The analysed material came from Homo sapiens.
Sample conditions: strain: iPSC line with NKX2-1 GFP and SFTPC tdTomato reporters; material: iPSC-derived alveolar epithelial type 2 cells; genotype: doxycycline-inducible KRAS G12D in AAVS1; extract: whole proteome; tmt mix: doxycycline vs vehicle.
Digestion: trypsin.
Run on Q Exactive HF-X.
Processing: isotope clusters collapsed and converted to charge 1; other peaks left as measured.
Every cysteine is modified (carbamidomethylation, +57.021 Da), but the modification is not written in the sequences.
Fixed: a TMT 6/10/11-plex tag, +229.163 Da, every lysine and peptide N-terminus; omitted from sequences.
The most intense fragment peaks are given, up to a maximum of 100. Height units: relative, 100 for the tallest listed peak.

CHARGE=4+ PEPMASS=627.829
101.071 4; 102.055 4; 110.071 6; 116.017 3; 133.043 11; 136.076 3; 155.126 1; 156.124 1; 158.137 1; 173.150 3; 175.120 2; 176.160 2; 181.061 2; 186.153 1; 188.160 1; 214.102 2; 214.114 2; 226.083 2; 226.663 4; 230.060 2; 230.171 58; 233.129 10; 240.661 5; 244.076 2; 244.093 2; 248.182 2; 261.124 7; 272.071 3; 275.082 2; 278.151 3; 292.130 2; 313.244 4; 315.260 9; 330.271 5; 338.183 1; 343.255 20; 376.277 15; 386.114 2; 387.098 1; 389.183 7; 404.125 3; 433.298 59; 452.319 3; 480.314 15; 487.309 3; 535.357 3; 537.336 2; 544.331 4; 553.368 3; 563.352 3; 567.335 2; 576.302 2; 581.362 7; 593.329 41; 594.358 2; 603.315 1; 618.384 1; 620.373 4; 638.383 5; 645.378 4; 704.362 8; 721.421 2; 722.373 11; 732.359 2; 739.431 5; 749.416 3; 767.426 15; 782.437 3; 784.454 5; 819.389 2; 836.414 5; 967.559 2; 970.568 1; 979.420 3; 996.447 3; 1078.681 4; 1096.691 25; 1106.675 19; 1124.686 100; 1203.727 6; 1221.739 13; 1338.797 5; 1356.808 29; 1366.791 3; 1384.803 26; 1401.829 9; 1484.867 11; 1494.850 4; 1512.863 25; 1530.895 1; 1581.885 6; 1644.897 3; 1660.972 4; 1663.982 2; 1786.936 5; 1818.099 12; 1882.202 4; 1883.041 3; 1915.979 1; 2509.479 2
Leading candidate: IHTGEKPYQCNECGK, 0.80; or LHTGEKPYQCNECGK, 0.15
These differ only by I and L, which have the same mass.
Peak annotations for the leading candidate: y1 +K at 376.28; y2 +G at 433.30; y3 +C at 593.33; y4 +E at 722.37; y5 +N at 836.41; y6 +C at 996.45; b1 +I at 343.26; b2 +H at 480.31; b2++ at 240.66; b3 +T at 581.36; b4 +G at 638.38; b5 +E at 767.43; b6 +K at 1124.69; b7 +P at 1221.74; b8 +Y at 1384.80; b9 +Q at 1512.86; b11 +CN at 1786.94; b12 +E at 1915.98; y3-NH3 at 576.30; y4-H2O at 704.36; y5-NH3 at 819.39; y6-NH3 at 979.42; b3-H2O at 563.35; b4-H2O at 620.37; b5-H2O at 749.42; b6-H2O at 1106.68; b7-H2O at 1203.73; b8-H2O at 1366.79; b9-H2O at 1494.85; a1 at 315.26; a2 at 452.32; a3 at 553.37; a5 at 739.43; a6 at 1096.69; a8 at 1356.81; a9 at 1484.87; internal NE-H2O at 226.08; internal PY-CO at 233.13; internal NE at 244.09; internal PY at 261.12; internal CN at 275.08; internal YQ at 292.13; internal CNE-H2O at 386.11; internal PYQ at 389.18; internal CNE at 404.13; internal EK at 487.31; internal GEK at 544.33; internal KPY at 618.38; internal TGEK at 645.38; immonium Q at 101.07; immonium E at 102.06; immonium H at 110.07; immonium C(cam) at 133.04; immonium Y at 136.08; cleaved tag at 230.17